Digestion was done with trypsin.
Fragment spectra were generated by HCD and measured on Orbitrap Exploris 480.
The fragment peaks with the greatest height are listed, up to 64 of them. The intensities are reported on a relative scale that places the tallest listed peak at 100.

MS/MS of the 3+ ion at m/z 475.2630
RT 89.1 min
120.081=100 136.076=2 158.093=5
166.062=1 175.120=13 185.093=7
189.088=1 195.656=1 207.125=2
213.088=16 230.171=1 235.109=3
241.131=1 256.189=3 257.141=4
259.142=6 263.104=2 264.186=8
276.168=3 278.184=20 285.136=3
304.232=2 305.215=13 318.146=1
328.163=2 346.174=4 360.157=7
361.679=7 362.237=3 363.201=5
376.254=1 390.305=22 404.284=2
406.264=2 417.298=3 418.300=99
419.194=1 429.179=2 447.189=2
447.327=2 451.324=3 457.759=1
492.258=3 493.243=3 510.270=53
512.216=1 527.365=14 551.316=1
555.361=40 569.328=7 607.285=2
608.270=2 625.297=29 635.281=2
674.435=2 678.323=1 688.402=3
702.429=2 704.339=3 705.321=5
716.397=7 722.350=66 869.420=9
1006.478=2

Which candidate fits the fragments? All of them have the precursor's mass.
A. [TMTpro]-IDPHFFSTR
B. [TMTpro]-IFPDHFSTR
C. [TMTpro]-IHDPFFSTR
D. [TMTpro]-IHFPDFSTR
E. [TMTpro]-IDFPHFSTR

It's D: [TMTpro]-IHFPDFSTR.

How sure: very high
Peak labels:
* 175.120 = y1
* 276.168 = y2
* 363.201 = y3
* 510.270 = y4
* 625.297 = y5
* 722.350 = y6
* 361.679 = y6++
* 869.420 = y7
* 1006.478 = y8
* 418.300 = b1
* 555.361 = b2
* 278.184 = b2++
* 702.429 = b3
* 457.759 = b5++
* 158.093 = y1-NH3
* 259.142 = y2-NH3
* 346.174 = y3-NH3
* 492.258 = y4-H2O
* 493.243 = y4-NH3
* 607.285 = y5-H2O
* 608.270 = y5-NH3
* 704.339 = y6-H2O
* 705.321 = y6-NH3
* 390.305 = a1
* 527.365 = a2
* 674.435 = a3
* 185.093 = PD-CO internal
* 189.088 = ST internal
* 213.088 = PD internal
* 235.109 = FS internal
* 257.141 = HF-CO internal
* 263.104 = DF internal
* 285.136 = HF internal
* 360.157 = FPD internal
* 447.189 = PDFS internal
* 120.081 = imm. F
* 305.215 = cleaved tag